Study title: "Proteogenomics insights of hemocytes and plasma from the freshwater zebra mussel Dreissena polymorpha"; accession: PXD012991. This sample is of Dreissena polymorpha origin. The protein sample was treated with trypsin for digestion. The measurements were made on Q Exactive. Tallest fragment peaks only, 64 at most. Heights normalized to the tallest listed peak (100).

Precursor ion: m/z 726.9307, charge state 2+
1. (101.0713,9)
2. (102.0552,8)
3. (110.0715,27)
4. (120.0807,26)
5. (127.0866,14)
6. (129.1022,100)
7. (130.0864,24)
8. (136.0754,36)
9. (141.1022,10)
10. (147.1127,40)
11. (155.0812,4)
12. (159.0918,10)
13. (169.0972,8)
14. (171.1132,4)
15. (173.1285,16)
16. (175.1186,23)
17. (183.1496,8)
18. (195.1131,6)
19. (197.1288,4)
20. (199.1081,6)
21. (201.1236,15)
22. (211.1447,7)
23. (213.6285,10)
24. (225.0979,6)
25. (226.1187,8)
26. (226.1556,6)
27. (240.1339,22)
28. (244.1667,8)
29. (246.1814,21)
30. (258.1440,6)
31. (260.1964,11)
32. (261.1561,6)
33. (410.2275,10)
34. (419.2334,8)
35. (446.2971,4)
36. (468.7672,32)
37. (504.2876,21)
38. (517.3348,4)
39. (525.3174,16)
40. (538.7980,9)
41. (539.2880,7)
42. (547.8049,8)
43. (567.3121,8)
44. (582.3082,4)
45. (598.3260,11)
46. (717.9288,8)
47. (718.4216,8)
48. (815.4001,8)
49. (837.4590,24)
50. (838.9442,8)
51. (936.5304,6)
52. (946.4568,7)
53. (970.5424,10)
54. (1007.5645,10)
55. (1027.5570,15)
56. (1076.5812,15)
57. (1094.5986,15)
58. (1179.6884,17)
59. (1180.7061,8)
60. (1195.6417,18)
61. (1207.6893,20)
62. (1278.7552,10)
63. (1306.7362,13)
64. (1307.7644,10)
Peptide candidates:
1. RAPLSPSQVASLVK: 0.99
Modifications: none
Molecular formula: C64H113N19O19
Share of listed intensity explained: 55%
Bonds covered: 7 of 13
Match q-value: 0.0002
Peak labels: 101.0713 immonium Q | 129.1022 y1-H2O | 130.0864 y1-NH3 | 147.1127 y1 | 240.1339 int. VAS-H2O | 246.1814 y2 | 258.1440 int. VAS | 410.2275 b8-H2O++ | 419.2334 b8++ | 446.2971 y4 | 468.7672 b9++ | 504.2876 b10++ | 517.3348 y5 | 525.3174 b5 | 538.7980 b11-H2O++ | 539.2880 b11-NH3++ | 547.8049 b11++ | 717.9288 prec-H2O++ | 718.4216 prec-NH3++ | 837.4590 b8 | 936.5304 b9 | 1007.5645 b10 | 1076.5812 b11-H2O | 1094.5986 b11 | 1179.6884 a12 | 1207.6893 b12 | 1278.7552 y13-H2O | 1306.7362 b13